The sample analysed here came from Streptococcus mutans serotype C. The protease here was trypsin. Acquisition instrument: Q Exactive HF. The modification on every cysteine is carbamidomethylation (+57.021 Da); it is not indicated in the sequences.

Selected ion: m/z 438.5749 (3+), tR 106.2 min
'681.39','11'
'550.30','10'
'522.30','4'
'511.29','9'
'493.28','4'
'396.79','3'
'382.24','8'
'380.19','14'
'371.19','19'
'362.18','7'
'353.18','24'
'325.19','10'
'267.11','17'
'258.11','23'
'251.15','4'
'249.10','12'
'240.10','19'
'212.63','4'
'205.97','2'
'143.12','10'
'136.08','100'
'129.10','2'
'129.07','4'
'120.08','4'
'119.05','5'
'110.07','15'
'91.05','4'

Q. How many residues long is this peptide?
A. 11 residues in total.

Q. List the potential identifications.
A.
#1 EQLVYGLEHLL, confident, 99%

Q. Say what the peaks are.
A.
m/z 382.24: y3
m/z 511.29: y4
m/z 681.39: y6
m/z 258.11: b2
m/z 371.19: b3
m/z 493.28: y4-H2O
m/z 240.10: b2-H2O
m/z 353.18: b3-H2O
m/z 249.10: int EH-H2O
m/z 251.15: int HL
m/z 267.11: int EH
m/z 362.18: int LEH-H2O
m/z 380.19: int LEH
m/z 110.07: immonium H
m/z 136.08: immonium Y

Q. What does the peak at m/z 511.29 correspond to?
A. Ion: y4. m/z: 511.29. Corresponds to the last 4 residues (EHLL), charge 1+.

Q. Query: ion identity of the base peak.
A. m/z 136.08, ion immonium Y, the immonium ion of tyrosine.